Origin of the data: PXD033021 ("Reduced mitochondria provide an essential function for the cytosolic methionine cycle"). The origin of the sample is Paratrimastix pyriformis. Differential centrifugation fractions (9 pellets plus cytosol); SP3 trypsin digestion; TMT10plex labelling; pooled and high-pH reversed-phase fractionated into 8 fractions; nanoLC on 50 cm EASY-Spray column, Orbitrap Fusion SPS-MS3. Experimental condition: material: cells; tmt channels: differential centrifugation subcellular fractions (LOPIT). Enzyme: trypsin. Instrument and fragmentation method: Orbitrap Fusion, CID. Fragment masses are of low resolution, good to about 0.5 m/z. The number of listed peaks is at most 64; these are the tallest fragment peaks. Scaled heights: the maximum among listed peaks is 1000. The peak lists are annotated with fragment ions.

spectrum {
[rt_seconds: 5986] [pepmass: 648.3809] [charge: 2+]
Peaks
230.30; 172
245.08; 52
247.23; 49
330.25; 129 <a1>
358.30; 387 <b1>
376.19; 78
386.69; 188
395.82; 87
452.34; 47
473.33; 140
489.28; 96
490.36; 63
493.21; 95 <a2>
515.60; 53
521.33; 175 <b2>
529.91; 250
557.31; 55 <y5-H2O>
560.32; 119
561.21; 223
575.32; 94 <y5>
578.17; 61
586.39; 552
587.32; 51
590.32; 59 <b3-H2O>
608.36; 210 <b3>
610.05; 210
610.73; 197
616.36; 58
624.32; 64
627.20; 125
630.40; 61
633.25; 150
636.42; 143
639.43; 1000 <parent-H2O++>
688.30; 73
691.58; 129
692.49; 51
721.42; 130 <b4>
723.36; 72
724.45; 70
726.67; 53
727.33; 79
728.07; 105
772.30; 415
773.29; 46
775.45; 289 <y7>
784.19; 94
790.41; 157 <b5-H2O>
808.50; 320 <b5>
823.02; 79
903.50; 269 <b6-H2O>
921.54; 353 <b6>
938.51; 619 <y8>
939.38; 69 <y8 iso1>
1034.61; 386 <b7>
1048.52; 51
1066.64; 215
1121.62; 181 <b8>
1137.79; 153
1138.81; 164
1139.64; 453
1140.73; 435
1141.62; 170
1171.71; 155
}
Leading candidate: [+229.1629]-QYSLSLLSR
Reliability: 0.99
Error: +1.9 ppm
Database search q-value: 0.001
Source protein: Uncharacterized protein (PAPYR_6440, A0ABQ8UF94)
Location: 194-202
Organism: Paratrimastix pyriformis
Observed mass: 1294.747 Da